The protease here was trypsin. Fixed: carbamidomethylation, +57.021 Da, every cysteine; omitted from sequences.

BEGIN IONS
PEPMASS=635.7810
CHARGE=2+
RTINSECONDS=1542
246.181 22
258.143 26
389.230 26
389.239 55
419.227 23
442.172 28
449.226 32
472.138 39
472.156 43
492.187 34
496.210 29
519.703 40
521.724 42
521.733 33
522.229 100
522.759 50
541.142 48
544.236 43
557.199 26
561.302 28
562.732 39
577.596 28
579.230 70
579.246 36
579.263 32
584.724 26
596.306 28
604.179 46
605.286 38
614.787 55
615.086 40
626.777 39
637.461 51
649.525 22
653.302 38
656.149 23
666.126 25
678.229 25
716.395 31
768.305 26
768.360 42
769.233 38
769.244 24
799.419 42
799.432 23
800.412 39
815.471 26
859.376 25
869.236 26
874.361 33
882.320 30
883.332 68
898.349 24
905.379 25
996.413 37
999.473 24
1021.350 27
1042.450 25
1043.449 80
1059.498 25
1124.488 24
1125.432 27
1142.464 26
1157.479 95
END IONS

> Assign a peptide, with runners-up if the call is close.
IDY[+79.9663]CHLIEK (confidence 0.99)

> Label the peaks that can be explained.
389.24 → y3
799.42 → y6
1042.45 → y7
521.72 → y7^2+
1157.48 → y8
579.25 → y8^2+
472.16 → b3
769.23 → b5
882.32 → b6
562.73 → b8^2+
258.14 → y2-H2O
626.78 → p-H2O^2+

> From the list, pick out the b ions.
b3, b5, b6 and b8.

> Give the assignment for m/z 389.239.
m/z 389.239, ion y3, the last 3 residues (IEK), charge 1+.

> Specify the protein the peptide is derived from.
DNA topoisomerase 2-binding protein 1 (TOPBP1, Q92547), residues 1281 to 1289.